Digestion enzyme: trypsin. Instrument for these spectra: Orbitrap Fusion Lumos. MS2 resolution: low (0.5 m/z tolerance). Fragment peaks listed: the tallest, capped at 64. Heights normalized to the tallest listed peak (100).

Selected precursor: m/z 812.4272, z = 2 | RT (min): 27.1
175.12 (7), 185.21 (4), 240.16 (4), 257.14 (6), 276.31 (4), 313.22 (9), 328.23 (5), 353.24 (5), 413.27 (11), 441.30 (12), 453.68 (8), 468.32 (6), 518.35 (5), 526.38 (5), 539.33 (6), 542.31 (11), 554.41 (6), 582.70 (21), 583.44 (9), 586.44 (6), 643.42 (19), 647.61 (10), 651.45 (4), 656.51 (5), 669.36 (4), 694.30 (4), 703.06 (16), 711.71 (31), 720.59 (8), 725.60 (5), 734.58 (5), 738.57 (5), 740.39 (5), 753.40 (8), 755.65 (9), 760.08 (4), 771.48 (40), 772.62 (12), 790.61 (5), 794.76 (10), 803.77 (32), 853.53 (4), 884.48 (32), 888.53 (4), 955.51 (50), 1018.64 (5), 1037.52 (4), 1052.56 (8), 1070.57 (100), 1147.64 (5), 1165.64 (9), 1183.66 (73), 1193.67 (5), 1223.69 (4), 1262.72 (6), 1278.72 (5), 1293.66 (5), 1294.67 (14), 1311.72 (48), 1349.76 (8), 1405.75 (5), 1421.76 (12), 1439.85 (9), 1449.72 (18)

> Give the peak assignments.
y1 +R = 175.12 | y2 +T = 276.31 | y3 +H = 413.27 | y4 +E = 542.31 | y5 +T = 643.42 | y6 +Q = 771.48 | y7 +L = 884.48 | y8 +A = 955.51 | y9 +D = 1070.57 | y10 +L = 1183.66 | y11 +Q = 1311.72 | y11 2+ = 656.51 | y12 +Q = 1439.85 | y12 2+ = 720.59 | b2 +LA = 185.21 | b3 +Q = 313.22 | b4 +Q = 441.30 | b5 +L = 554.41 | b6 +D = 669.36 | b7 +A = 740.39 | b8 +L = 853.53 | b13 = 1449.72 | y6-H2O = 753.40 | y9-H2O = 1052.56 | y10-H2O = 1165.64 | y10-H2O 2+ = 583.44 | y11-H2O = 1293.66 | y11-NH3 = 1294.67 | y11-H2O 2+ = 647.61 | b6-H2O = 651.45 | b11-H2O = 1193.67 | a5 = 526.38 | y12-H2O or a13 = 1421.76 | prec-H2O 2+ = 803.77 | y6 M+1 = 772.62

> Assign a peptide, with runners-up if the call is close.
LAQQLDALQTEHTR (99%)